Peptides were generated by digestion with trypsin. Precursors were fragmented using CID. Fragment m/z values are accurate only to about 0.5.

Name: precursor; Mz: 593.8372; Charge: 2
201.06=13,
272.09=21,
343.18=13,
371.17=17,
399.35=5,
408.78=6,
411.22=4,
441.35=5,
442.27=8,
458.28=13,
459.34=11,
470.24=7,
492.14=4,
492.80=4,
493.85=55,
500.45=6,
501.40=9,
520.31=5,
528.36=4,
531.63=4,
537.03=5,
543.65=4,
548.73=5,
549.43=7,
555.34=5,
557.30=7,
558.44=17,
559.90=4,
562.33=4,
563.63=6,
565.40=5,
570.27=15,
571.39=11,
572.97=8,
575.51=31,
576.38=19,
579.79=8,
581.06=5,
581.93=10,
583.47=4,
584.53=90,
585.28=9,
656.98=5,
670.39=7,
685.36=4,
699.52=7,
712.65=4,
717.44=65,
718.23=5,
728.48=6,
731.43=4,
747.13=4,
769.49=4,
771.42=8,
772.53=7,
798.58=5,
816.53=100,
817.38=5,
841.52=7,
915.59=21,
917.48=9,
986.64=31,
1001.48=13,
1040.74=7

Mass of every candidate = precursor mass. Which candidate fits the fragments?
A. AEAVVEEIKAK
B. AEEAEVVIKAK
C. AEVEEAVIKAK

Option A, AEAVVEEIKAK. For the b and y ions, the match counts are 17 for A, 10 for B and 9 for C.

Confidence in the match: 99%
Assignments: 459.34 [y4], 717.44 [y6], 816.53 [y7], 408.78 [y7^2], 915.59 [y8], 458.28 [y8^2], 986.64 [y9], 493.85 [y9^2], 558.44 [y10^2], 201.06 [b2], 272.09 [b3], 371.17 [b4], 470.24 [b5], 728.48 [b7], 841.52 [b8], 441.35 [y4-H2O], 798.58 [y7-H2O], 343.18 [a4], 584.53 [parent-H2O^2], 817.38 [y7 13C]